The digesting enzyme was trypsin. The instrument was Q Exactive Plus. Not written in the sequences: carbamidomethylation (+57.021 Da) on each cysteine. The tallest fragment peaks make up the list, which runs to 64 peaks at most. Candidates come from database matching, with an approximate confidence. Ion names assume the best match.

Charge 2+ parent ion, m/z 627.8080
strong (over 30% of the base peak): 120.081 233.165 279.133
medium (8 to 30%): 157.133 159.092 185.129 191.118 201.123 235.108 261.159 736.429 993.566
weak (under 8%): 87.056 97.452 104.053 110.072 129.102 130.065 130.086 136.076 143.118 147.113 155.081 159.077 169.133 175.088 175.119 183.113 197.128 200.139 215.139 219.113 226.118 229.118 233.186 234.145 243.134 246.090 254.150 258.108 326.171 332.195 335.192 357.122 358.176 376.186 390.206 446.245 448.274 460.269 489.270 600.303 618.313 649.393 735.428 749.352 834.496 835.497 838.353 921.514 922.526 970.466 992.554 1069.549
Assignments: 87.056: N immonium, 104.053: M immonium, 120.081: F immonium, 136.076: Y immonium, 201.123: a2, 215.139: int(LE-CO), 229.118: b2, 233.165: int(FL-CO), 243.134: int(LE), 246.090: int(MN), 261.159: int(FL), 279.133: y2, 358.176: b3-H2O, 376.186: b3, 489.270: b4, 600.303: b5-H2O, 618.313: b5, 749.352: b6
Putative peptide: EVFLEMNIPY [99%]
Mods: none | Molecular formula: C59H87N11O17S | Theoretical neutral mass: 1253.6002 Da | Intensity explained: 57% | Neutral mass: 1253.601 Da | Peptide ends: one end was not made by the enzyme